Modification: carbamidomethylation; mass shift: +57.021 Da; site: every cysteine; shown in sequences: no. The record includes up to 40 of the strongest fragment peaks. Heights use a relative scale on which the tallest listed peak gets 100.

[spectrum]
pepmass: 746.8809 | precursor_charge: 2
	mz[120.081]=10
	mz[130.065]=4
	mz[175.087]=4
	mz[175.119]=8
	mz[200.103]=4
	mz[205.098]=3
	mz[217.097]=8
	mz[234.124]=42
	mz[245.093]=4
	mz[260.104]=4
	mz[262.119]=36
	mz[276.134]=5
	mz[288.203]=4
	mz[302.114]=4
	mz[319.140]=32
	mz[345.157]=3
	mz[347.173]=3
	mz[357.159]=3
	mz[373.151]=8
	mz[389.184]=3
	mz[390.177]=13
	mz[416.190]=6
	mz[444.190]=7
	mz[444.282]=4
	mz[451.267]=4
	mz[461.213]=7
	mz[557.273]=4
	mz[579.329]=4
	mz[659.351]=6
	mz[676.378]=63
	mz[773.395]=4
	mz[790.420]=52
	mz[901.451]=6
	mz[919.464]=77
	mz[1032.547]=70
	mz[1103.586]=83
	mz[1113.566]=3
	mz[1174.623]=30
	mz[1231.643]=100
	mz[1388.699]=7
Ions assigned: y1 +R (175.12), y2 +L (288.20), y3 +Y (451.27), y5 +GA (579.33), y6 +P (676.38), y7 +N (790.42), y8 +E (919.46), y9 +L (1032.55), y10 +A (1103.59), y11 +A (1174.62), y12 +G (1231.64), b2 +NF (262.12), b3 +G (319.14), b4 +A (390.18), b5 +A (461.21), y6-NH3 (659.35), y7-NH3 (773.40), y8-H2O (901.45), b2-NH3 (245.09), b3-NH3 (302.11), b4-NH3 (373.15), b5-NH3 (444.19), b6-NH3 (557.27), a2 (234.12), int(GAA) (200.10), int(FG) (205.10), int(FGA) (276.13), int(FGAA) (347.17), int(PGAY) (389.18), imm(F) (120.08)
Leading candidate: NFGAALENPGAYLR
How sure: 0.99
Other contenders: -
Formula: C67H101N19O20; Matched intensity: 94%; Protein: Triple functional domain protein isoform X1 (LOC113504138, A0A7E5WN24); Position in protein: 2195-2208; Species: Trichoplusia ni; Precursor neutral mass: 1491.747 Da

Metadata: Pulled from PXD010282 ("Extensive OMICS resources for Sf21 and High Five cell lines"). Species listed for the study: Spodoptera frugiperda and Trichoplusia ni. Sample details: strain: High Five; material: cells; extract: tryptic peptides, high pH reversed-phase prefractionated; method: MaxQuant Andromeda peak list, HCD FTMS. Proteins were proteolysed with trypsin. Charge deconvolution was applied to those fragments whose charge was readable.